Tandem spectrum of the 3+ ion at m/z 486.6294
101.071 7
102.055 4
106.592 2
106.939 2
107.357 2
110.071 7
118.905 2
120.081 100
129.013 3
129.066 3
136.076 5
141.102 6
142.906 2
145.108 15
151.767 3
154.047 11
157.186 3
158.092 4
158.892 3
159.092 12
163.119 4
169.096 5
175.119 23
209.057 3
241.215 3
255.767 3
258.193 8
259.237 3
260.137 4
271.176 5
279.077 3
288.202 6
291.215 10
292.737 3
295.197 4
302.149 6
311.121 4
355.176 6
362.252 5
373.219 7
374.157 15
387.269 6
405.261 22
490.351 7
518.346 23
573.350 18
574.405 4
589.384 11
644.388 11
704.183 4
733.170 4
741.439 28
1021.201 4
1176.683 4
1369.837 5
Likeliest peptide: [+144.1021]-IFIAQPAWVLR
Probability: 99%
Not ruled out: n/a
Mods: an iTRAQ 4-plex tag on the N-terminus; Calculated mass: 1456.8676 Da; Mass error: -0.9 ppm; Explained intensity: 68%; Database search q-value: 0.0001; Protein: DnaJ heat shock protein family (Hsp40) member C13 (Dnajc13, D4AFX7); Location: 1992-2002; Measured neutral mass: 1456.866 Da; Residues whose order the peaks leave open: none
Peak assignments: 120.081 [immonium F], 741.439 [y6], 518.346 [b3], 175.119 [y1], 405.261 [b2], 573.350 [y4], 145.108 [whole tag], 159.092 [immonium W], 644.388 [y5], 589.384 [b4], 258.193 [b1], 101.071 [immonium Q], 490.351 [a3], 141.102 [int. PA-CO], 355.176 [int. PAW], 387.269 [y3], 288.202 [y2], 271.176 [y2-NH3], 169.096 [int. PA], 158.092 [y1-NH3]

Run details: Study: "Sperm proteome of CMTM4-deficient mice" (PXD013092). The specimen is from Mus musculus. Recorded for this sample: material: sperm; itraq mix: Cmtm4 knockout and wild type. Proteolysis was carried out with trypsin. Instrument | Q Exactive.